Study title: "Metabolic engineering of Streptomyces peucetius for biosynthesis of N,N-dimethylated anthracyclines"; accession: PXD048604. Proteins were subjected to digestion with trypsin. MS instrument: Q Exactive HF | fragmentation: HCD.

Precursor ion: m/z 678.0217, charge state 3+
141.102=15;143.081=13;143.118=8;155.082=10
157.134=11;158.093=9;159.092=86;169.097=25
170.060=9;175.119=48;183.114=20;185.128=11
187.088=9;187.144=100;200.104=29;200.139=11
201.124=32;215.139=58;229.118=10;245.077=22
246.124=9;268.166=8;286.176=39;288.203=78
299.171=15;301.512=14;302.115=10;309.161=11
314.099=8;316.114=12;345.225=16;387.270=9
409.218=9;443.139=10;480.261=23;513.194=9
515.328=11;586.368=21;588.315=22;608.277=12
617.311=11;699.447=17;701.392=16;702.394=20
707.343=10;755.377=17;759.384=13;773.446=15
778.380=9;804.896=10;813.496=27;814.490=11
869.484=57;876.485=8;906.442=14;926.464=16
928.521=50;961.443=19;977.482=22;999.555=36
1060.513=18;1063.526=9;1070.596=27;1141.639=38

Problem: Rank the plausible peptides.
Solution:
1) AAADAHAVAQAWPAIGADAVR (prob. 99%)

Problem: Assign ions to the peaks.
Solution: y1 (175.12), y3 (345.23), y6 (588.32), y7 (701.39), y9 (869.48), b2 (143.08), b7 (608.28), b8 (707.34), b9 (778.38), b10 (906.44), b11 (977.48), y1-NH3 (158.09), internal-VAQ (299.17), immonium W (159.09)
Probably co-isolated: TLAAANNLALNLR, charge 2, m/z 677.90; its peaks: b2 (215.14), b3 (286.18), y2 (288.20), y4 (515.33), y5 (586.37), y6 (699.45), y7 (813.50)